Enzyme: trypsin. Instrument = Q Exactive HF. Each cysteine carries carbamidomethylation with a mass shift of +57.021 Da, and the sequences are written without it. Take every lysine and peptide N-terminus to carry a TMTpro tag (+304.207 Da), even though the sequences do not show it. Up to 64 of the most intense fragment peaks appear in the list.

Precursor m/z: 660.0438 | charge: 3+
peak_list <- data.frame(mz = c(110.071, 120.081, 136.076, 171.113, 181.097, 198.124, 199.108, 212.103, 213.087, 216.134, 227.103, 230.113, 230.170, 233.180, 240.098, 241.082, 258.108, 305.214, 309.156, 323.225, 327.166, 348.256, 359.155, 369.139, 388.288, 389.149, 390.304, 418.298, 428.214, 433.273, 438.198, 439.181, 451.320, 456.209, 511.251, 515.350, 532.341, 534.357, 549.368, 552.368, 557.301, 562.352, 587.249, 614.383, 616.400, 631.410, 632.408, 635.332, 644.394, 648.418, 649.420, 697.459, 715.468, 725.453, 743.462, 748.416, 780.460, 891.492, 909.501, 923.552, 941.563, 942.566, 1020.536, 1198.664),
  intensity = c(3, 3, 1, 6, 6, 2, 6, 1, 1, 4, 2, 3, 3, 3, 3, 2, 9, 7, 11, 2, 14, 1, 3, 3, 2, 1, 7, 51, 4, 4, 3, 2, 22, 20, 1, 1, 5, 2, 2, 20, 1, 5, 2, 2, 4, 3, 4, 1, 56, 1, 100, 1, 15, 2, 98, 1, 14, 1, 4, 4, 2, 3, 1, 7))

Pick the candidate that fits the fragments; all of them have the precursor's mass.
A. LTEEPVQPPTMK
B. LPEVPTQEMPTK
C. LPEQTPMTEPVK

B = LPEVPTQEMPTK. Series b and y, matched ions: 4 for A, 11 for B and 4 for C.

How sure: 0.99
Ion assignments:
451.320 → y1
552.368 → y2
649.420 → y3
780.460 → y4
909.501 → y5
418.298 → b1
515.350 → b2
644.394 → b3
743.462 → b4
941.563 → b6
1198.664 → b8
534.357 → y2-H2O
631.410 → y3-H2O
891.492 → y5-H2O
1020.536 → y6-NH3
725.453 → b4-H2O
923.552 → b6-H2O
390.304 → a1
616.400 → a3
715.468 → a4
171.113 → internal PT-CO
181.097 → internal PT-H2O
199.108 → internal PT
212.103 → internal TQ-H2O
227.103 → internal PE
230.113 → internal TQ
240.098 → internal QE-H2O
258.108 → internal QE
309.156 → internal PTQ-H2O
327.166 → internal PTQ
359.155 → internal TQE
389.149 → internal QEM
456.209 → internal PTQE
587.249 → internal PTQEM
305.214 → whole tag